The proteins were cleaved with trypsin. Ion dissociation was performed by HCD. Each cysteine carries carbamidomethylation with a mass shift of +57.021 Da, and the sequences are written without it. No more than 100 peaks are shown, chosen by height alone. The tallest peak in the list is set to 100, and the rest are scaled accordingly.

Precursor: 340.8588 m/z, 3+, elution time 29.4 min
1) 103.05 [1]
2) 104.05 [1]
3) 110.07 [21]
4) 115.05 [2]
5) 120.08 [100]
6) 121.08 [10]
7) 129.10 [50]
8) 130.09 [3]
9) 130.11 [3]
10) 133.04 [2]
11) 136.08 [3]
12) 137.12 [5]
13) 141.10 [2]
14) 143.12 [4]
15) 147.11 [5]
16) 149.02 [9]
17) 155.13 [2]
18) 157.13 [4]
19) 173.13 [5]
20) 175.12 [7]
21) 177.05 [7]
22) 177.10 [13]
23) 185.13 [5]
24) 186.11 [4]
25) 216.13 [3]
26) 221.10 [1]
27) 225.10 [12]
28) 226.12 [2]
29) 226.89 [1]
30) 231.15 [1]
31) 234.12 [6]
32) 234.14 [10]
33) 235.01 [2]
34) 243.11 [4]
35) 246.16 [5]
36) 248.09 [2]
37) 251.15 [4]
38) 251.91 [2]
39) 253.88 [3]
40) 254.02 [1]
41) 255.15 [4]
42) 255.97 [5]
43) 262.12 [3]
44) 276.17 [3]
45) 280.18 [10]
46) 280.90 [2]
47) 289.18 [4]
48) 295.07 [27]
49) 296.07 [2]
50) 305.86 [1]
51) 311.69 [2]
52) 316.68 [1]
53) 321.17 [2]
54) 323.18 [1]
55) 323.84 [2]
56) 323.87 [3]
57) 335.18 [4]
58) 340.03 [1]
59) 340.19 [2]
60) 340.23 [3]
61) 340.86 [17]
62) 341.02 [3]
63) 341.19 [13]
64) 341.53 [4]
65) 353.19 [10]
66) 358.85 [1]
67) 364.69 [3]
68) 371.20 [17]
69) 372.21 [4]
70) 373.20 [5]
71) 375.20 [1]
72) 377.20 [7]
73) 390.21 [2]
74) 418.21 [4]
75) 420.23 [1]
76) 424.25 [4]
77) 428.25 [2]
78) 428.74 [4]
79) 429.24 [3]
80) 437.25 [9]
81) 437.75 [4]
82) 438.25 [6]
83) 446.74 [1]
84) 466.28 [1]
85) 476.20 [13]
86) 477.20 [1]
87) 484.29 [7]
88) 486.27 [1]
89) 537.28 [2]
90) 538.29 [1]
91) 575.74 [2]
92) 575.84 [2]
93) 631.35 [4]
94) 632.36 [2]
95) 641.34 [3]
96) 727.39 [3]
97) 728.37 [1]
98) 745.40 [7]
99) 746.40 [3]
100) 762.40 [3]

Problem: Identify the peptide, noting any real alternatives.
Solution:
1. FKNFLHSK (confidence 99%)

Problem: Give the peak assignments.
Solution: 110.07: H immonium, 120.08: F immonium, 121.08: F immonium iso1, 129.10: y1-H2O, 130.09: y1-NH3, 130.11: y1-H2O iso1, 147.11: y1, 177.10: y3-H2O^2, 186.11: y3^2, 216.13: y2-H2O, 225.10: int(HS), 234.12: int(NF-CO), 234.14: y2, 251.15: int(LH), 262.12: int(NF), 276.17: b2, 316.68: b5-H2O^2, 335.18: p-NH3^3, 340.86: p^3, 341.19: p^3 iso1, 341.53: p^3 iso2, 353.19: y3-H2O, 364.69: y6-NH3^2, 371.20: y3, 372.21: y3 iso1, 373.20: y6^2, 375.20: int(NFL), 390.21: b3, 428.25: y7-H2O^2, 428.74: y7-NH3^2, 429.24: y7-NH3^2 iso1, 437.25: y7^2, 437.75: y7^2 iso1, 466.28: y4-H2O, 484.29: y4, 537.28: b4, 631.35: y5, 632.36: y5 iso1, 727.39: y6-H2O, 728.37: y6-NH3, 745.40: y6